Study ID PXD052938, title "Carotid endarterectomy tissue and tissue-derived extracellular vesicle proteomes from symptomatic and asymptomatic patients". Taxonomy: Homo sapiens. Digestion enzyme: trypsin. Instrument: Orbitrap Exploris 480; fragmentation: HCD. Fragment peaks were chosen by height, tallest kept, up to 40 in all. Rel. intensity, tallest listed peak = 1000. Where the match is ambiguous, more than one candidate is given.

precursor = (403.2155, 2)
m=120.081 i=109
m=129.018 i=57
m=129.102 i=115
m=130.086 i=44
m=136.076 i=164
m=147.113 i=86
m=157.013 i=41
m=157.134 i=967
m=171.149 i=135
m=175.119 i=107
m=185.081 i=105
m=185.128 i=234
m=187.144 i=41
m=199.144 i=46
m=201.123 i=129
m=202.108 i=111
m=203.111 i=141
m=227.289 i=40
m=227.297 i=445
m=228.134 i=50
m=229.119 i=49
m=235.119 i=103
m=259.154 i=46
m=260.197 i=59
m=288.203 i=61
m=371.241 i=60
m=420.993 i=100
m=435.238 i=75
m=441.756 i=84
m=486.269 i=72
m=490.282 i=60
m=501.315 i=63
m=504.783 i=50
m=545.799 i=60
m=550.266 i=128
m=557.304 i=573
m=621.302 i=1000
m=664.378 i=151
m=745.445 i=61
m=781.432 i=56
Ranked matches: {"AIADM(ox)LR": "99%"}
Mods: oxidation on M5
Elemental formula: C33H60N10O11S
Calculated monoisotopic mass: 804.4164 Da
Mass error: +0.1 ppm
Matched intensity: 54%
Cleavages seen: 5 of 6
Measured neutral mass: 804.416 Da
Ions assigned: 621.302 y5, 157.134 a2, 557.304 y5-CH4SO, 185.128 b2, 550.266 y4, 175.119 y1, 435.238 y3, 486.269 y4-CH4SO, 288.203 y2, 371.241 y3-CH4SO